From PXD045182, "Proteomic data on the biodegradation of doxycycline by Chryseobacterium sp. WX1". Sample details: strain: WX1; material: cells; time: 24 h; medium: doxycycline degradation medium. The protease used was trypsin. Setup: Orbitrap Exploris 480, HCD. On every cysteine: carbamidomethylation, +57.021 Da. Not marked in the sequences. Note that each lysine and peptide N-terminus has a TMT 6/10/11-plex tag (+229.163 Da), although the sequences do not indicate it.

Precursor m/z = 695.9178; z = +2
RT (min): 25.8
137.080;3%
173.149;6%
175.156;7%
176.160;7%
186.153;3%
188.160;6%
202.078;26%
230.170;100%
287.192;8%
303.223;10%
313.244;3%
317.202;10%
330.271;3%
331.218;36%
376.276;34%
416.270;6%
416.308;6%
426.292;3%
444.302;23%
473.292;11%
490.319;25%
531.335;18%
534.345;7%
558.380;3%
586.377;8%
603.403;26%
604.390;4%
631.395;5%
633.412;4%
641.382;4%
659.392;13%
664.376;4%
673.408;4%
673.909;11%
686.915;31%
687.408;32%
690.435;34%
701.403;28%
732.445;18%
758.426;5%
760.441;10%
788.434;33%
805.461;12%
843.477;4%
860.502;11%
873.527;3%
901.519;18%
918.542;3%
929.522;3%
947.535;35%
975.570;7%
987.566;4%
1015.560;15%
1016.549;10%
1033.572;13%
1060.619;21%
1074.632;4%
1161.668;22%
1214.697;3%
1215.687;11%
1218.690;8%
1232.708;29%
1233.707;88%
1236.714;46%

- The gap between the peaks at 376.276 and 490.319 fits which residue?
  It works out to 114.043, which fits asparagine (N) (residue mass 114.043).

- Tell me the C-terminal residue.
  Lysine, i.e. K.

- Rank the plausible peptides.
  TLSQELNK
Est. probability: 99%

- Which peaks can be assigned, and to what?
  230.170 -> whole tag, 303.223 -> a1, 331.218 -> b1, 376.276 -> y1, 416.308 -> a2, 426.292 -> b2-H2O, 444.302 -> b2, 473.292 -> y2-NH3, 490.319 -> y2, 531.335 -> b3, 586.377 -> y3-NH3, 603.403 -> y3, 631.395 -> a4, 641.382 -> b4-H2O, 659.392 -> b4, 686.915 -> precursor-H2O^2+, 687.408 -> precursor-NH3^2+, 732.445 -> y4, 760.441 -> a5, 788.434 -> b5, 843.477 -> y5-NH3, 860.502 -> y5, 873.527 -> a6, 901.519 -> b6, 929.522 -> y6-H2O, 947.535 -> y6, 987.566 -> a7, 1015.560 -> b7, 1060.619 -> y7

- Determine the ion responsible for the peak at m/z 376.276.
  m/z 376.276 is assigned as y1, that is, the last residue (K), charge 1+.